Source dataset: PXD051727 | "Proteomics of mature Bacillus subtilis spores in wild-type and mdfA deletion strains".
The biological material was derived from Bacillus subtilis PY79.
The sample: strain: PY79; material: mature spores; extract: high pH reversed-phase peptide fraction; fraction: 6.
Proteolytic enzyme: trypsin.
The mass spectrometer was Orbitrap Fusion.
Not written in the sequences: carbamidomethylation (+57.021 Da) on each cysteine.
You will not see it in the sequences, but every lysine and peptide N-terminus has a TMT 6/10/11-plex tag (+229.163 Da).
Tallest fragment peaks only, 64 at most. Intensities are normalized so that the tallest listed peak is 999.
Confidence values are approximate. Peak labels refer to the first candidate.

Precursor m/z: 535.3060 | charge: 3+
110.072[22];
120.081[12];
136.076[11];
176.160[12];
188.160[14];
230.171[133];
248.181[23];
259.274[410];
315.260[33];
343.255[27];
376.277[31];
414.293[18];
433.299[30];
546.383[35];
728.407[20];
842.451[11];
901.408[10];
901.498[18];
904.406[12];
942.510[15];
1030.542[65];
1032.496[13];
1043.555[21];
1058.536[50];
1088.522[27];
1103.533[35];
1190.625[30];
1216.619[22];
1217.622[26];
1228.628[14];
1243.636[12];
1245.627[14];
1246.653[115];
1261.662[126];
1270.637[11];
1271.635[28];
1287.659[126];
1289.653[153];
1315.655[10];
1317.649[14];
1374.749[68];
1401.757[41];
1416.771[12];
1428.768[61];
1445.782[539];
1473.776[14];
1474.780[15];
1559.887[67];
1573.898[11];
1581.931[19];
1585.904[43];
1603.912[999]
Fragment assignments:
  376.277 y1 +K
  433.299 y2 +G
  546.383 y3 +I
  942.510 y7
  1043.555 y8 +T
  1190.625 y9 +F
  1261.662 y10 +A
  343.255 b1 +I
  414.293 b2 +A
  1058.536 b8
  315.260 a1
  1030.542 a8
  1603.912 precursor
  120.081 immonium F
  230.171 intact tag
First choice: IAFTGSTEIGK and a sodium ion in place of a proton (+21.982 Da), position not fixed by the fragments [0.40]; or other [0.60]
Measured neutral mass: 1602.896 Da